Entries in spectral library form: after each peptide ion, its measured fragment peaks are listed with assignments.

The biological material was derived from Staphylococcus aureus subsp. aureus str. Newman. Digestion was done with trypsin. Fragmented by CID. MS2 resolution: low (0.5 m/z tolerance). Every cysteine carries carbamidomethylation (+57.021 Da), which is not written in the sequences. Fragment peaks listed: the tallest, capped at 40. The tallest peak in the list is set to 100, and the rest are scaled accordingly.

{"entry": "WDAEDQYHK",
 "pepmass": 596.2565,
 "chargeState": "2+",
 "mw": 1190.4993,
 "mz_array": [285.2, 302.1, 353.3, 373.2, 445.8, 447.3, 488.1, 503.3, 522.2, 538.6, 541.5, 552.4, 557.3, 560.4, 568.5, 569.6, 573.9, 575.3, 577.6, 578.5, 579.4, 584.0, 586.7, 587.7, 588.4, 617.3, 640.5, 690.4, 776.6, 777.6, 819.5, 875.8, 876.7, 890.5, 948.6, 949.8, 974.8, 975.8, 1005.6, 1045.7],
 "intensity_array": [6, 6, 2, 2, 11, 2, 6, 5, 2, 3, 2, 3, 2, 3, 4, 2, 5, 6, 8, 26, 8, 3, 17, 100, 8, 2, 3, 10, 4, 3, 8, 5, 5, 25, 3, 3, 3, 3, 7, 6],
 "annotation": ["", "b2", "", "b3", "y7^2+", "y3", "", "y8^2+", "", "", "", "", "", "", "", "", "", "y4", "", "", "", "", "", "precursor-H2O^2+", "", "b5", "", "y5", "", "", "y6", "", "", "y7", "", "", "", "", "y8", "b8"]}
Probability: 0.99